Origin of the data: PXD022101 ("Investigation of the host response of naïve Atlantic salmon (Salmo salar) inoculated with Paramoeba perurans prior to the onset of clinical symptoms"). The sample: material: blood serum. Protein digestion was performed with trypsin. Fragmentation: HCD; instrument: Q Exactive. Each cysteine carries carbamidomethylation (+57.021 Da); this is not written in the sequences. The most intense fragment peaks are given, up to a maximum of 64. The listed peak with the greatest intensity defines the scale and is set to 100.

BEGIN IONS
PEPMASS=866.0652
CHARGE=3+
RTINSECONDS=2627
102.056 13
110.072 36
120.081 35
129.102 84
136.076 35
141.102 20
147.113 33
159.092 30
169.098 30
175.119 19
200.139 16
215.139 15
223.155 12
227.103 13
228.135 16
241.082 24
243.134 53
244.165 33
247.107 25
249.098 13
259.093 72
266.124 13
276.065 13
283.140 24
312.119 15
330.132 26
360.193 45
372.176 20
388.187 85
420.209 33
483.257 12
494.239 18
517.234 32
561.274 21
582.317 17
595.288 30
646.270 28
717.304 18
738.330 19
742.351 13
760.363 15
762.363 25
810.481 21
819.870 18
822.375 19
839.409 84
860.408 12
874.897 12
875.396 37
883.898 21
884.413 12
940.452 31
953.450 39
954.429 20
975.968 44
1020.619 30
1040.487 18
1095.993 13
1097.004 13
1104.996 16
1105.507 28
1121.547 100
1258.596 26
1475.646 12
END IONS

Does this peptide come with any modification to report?
Yes (cyclisation to pyroglutamate on the N-terminus).

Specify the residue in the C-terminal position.
Arginine, written R.

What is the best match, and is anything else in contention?
[Gln->pyro-Glu]-QYIEEALQDHQHPANPFTTMSR, probability 0.99

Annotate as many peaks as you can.
- y1, 175.119
- y4, 494.239
- y5, 595.288
- y6, 742.351
- y7, 839.409
- y7²⁺, 420.209
- y8, 953.450
- y10, 1121.547
- y10²⁺, 561.274
- y11, 1258.596
- y13²⁺, 762.363
- y14²⁺, 819.870
- y15²⁺, 883.898
- y16²⁺, 940.452
- y17²⁺, 975.968
- y18²⁺, 1040.487
- y19²⁺, 1104.996
- b3, 388.187
- b4, 517.234
- b5, 646.270
- b6, 717.304
- b12, 1475.646
- b12²⁺, 738.330
- b14²⁺, 822.375
- y15-H2O²⁺, 874.897
- y15-NH3²⁺, 875.396
- y19-H2O²⁺, 1095.993
- a2, 247.107
- a3, 360.193
- int(PA-CO), 141.102
- int(PA), 169.098
- int(IE-CO), 215.139
- int(EE-H2O), 241.082
- int(IE), 243.134
- int(EE), 259.093
- int(HQ), 266.124
- int(PAN), 283.140
- int(EEA-H2O), 312.119
- int(EEA), 330.132
- int(IEE), 372.176
- imm. E, 102.056
- imm. H, 110.072
- imm. F, 120.081
- imm. Y, 136.076
- y19²⁺ M+1, 1105.507

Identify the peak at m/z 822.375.
Ion: b14²⁺. m/z: 822.375. Corresponds to the first 14 residues (QYIEEALQDHQHPA), charge 2+.

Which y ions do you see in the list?
y1, y4, y5, y6, y7, y8, y10, y11, y13, y14, y15, y16, y17, y18 and y19.

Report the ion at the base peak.
That's y10 at m/z 1121.547, in other words the last 10 residues (PANPFTTMSR), charge 1+.